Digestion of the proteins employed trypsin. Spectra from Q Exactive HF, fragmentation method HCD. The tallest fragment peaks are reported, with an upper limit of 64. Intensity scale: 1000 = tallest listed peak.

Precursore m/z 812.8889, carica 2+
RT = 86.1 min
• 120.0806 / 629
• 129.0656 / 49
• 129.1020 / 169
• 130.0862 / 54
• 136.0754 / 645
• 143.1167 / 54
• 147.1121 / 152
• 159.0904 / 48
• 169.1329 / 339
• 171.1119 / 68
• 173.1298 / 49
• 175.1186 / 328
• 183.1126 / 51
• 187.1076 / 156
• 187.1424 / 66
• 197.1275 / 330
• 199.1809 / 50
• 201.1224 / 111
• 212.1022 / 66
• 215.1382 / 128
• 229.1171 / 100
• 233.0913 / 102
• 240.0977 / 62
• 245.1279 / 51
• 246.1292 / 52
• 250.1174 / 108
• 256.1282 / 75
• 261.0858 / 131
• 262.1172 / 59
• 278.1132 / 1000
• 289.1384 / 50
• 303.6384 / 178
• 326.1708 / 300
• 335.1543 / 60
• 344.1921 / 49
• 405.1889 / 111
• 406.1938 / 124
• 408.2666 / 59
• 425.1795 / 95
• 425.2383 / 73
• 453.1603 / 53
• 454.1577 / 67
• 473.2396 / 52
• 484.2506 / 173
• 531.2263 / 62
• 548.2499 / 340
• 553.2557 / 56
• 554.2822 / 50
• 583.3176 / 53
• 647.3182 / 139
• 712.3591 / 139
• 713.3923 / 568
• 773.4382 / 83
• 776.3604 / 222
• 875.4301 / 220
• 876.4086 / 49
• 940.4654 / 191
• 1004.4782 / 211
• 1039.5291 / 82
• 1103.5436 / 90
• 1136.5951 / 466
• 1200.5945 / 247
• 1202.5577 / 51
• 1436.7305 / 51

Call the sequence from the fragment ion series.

A neutral mass of 1623.763 Da follows from the precursor at m/z 812.8889 with charge 2+.

The y-ion series, read from the C-terminus, with a start of 19.018 (water plus a proton):
y1 175.1186: +156.1008 = R
y(n) 548.2499: +373.1313 = a gap, not read here
y(n) 647.3182: +99.0683 = V
y(n) 776.3604: +129.0422 = E
y(n) 875.4301: +99.0697 = V
y(n) 1004.4782: +129.0481 = E
y(n) 1103.5436: +99.0654 = V
y(n) 1200.5945: +97.0509 = P
What remains between the final y ion and the whole peptide (MH+)? 424.18 = a gap, not read here

b ladder, read from the N-terminal end, beginning with a proton (1.007):
b2 278.1132: +277.1059 = possibly N + Y (order not shown)
b3 425.1795: +147.0663 = F

Result: {277.1059}FPVEVEV{373.1313}R, incomplete where a mass is shown.

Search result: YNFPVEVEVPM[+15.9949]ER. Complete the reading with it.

277.1059: YN, 277.106 by calculation
373.1313: PM[+15.9949]E, 373.131 by calculation
The peptide's calculated mass is 1623.760 Da.

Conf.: near certain
Peak assignments: y1 175.1186 | y4 548.2499 | y5 647.3182 | y6 776.3604 | y7 875.4301 | y8 1004.4782 | y9 1103.5436 | y10 1200.5945 | b2 278.1132 | b3 425.1795 | y4-CH4SO 484.2506 | y4-NH3 531.2263 | y5-CH4SO 583.3176 | y6-CH4SO 712.3591 | y10-CH4SO 1136.5951 | b2-NH3 261.0858 | a2 250.1174 | int(PV-CO) 169.1329 | int(PV) 197.1275 | int(VE-CO) 201.1224 | int(VE) 229.1171 | int(FP) 245.1279 | int(NF) 262.1172 | int(PVE) 326.1708 | int(PVEV) 425.2383 | int(FPVE) 473.2396 | int(PVEVE) 554.2822 | imm(F) 120.0806 | imm(Y) 136.0754